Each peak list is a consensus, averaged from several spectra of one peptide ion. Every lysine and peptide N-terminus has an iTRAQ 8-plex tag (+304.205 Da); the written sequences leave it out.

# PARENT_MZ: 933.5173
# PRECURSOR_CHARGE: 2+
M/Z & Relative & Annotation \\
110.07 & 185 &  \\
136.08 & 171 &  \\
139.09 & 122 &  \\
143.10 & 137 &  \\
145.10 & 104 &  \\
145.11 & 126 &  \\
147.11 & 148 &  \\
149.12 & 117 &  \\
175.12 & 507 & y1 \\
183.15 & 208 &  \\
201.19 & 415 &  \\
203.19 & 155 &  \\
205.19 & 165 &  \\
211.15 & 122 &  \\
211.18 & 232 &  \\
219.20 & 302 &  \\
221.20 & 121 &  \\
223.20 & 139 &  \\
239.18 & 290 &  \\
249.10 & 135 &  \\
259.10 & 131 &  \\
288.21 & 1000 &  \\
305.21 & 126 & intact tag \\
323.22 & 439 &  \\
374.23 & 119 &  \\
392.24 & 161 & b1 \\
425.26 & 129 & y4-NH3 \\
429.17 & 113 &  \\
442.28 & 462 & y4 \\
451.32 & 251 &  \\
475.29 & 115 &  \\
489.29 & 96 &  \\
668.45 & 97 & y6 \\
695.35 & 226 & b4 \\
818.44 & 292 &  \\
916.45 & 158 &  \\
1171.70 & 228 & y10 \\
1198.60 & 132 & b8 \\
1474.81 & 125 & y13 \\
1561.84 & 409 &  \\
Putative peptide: STSDLFNEIIPLGR
Confidence: highly likely
Monoisotopic mass: 1865.0201 Da
Explained intensity: 25%
Cleavages seen: 5 of 13
Protein: Multiple antibiotic resistance protein MarR (marR, P27245)
Location: 3-16
Organism: Escherichia coli
Residues whose order the peaks leave open: T2-D4, L5-E8, P11-G13

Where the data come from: Derived from Escherichia coli. Precursors were fragmented using HCD.